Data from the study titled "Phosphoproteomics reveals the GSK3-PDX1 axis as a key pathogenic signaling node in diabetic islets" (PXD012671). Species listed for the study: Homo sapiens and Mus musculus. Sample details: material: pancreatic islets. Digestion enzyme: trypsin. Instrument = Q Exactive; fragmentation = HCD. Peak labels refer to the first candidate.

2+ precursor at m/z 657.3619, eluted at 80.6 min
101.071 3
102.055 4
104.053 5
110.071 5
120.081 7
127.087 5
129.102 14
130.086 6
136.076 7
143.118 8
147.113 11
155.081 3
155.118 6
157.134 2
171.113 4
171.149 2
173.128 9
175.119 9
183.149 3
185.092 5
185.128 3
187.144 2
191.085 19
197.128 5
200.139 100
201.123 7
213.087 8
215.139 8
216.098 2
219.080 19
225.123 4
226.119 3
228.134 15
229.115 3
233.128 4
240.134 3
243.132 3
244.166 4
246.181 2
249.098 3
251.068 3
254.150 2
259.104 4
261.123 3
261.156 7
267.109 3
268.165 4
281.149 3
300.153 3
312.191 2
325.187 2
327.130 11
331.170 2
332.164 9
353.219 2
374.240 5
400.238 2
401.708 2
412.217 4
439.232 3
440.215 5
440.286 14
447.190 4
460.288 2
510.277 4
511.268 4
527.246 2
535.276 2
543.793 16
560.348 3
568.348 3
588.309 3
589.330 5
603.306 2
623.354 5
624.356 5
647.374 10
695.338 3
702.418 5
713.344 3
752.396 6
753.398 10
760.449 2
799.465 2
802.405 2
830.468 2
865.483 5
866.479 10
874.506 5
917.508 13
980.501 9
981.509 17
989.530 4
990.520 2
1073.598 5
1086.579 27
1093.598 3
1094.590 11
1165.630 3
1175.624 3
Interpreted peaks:
y1-H2O+	129.102
y1-NH3+	130.086
y1+	147.113
a2+	200.139
b2+	228.134
y2+	261.156
b3+	325.187
PDN internal	327.130
y3+	374.240
a4+	412.217
b4+	440.215
PDNIS internal	527.246
y10-NH3++	535.276
y10++	543.793
y6+	647.374
y7+	760.449
y8+	874.506
y9+	989.530
y10+	1086.579
Match: (cam)-GLPDNISSVLNK (40%)